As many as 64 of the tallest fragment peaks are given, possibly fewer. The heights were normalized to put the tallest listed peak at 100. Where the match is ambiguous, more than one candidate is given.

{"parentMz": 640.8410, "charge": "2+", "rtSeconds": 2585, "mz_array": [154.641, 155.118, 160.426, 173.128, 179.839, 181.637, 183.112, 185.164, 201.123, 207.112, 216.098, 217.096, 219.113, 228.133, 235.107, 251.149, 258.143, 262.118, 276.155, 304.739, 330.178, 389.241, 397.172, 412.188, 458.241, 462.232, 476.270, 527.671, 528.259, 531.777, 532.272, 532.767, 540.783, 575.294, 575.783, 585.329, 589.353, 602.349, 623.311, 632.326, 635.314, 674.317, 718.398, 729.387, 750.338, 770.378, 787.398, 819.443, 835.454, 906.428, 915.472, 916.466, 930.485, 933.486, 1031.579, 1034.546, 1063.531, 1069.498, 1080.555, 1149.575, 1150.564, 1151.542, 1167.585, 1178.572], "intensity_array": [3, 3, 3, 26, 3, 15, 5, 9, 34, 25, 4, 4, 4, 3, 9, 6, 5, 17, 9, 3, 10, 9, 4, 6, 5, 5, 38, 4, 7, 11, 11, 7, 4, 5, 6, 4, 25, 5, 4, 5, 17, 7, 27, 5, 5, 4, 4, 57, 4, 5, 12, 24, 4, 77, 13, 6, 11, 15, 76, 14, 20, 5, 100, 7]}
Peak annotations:
- y2+, 276.16
- y3+, 389.24
- y4+, 476.27
- y5+, 589.35
- y6+, 718.40
- y7+, 819.44
- y8+, 933.49
- y9+, 1080.56
- y9++, 540.78
- y10+, 1167.59
- b2+, 201.12
- b4+, 462.23
- y2-H2O+, 258.14
- y8-H2O+, 915.47
- y8-NH3+, 916.47
- y8-H2O++, 458.24
- y9-NH3+, 1063.53
- y9-H2O++, 531.78
- y9-NH3++, 532.27
- y10-H2O+, 1149.58
- y10-NH3+, 1150.56
- y10-H2O++, 575.29
- y10-NH3++, 575.78
- b2-H2O+, 183.11
- b3-H2O+, 330.18
- b6-H2O+, 674.32
- b7-H2O+, 787.40
- a2+, 173.13
- precursor-NH3++, 632.33
- int SF-CO, 207.11
- int NT, 216.10
- int SF-H2O, 217.10
- int SF, 235.11
- int FN, 262.12
Shortlist:
  ISFNTEISLEK	very strong, 99%
Modifications: none
Calculated mass: 1279.6660 Da
Mass error: +1.1 ppm
Explained intensity: 79%
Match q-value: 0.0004
Organism: Saccharomyces cerevisiae
Measured neutral mass: 1279.667 Da

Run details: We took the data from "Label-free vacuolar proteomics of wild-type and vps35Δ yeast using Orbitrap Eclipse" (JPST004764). Species of origin: Saccharomyces cerevisiae. Experimental condition: strain: BY4741; material: isolated vacuoles; genotype: wild type; time: stationary phase. Proteins were subjected to digestion with trypsin. Measured on Orbitrap Eclipse (HCD).